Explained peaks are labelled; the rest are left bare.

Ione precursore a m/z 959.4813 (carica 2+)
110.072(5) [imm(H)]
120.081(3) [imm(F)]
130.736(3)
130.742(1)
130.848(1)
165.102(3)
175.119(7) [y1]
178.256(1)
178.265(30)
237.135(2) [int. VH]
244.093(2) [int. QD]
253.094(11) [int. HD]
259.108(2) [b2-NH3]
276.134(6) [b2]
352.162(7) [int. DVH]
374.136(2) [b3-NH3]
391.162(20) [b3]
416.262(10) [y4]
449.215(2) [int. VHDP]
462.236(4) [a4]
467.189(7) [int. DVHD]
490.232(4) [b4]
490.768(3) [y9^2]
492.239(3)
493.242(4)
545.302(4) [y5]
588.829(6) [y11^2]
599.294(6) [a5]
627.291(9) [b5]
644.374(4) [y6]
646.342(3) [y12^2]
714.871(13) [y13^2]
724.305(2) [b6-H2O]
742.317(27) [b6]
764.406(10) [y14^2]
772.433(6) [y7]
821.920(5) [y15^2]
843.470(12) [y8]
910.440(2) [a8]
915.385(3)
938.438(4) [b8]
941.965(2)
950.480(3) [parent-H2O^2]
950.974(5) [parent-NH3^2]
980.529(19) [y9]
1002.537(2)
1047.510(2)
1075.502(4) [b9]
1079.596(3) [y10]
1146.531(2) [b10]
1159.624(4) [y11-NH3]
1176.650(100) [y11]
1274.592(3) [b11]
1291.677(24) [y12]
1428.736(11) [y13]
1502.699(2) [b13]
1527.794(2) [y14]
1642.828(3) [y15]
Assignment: FQDVHDPVHAQVEGALR
Confidence in the match: 0.99
Modifications: none; Chemical formula: C84H128N26O26; Calculated mass: 1916.9493 Da; Share of listed intensity explained: 88%; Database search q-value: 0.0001; Protein match: Hypothetical conserved protein (RHE_PF00106, Q2JZI7); Protein positions: 456-472; Neutral mass: 1916.948 Da

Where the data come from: Sample origin: Rhizobium etli CFN 42. Conditions of this sample: strain: CFN42; material: free-living cells; setting: free-living culture; time: 6 h growth; medium: minimal medium with ammonium chloride and succinate. Protease: trypsin. Tandem mass spectra were obtained on LTQ by means of HCD fragmentation.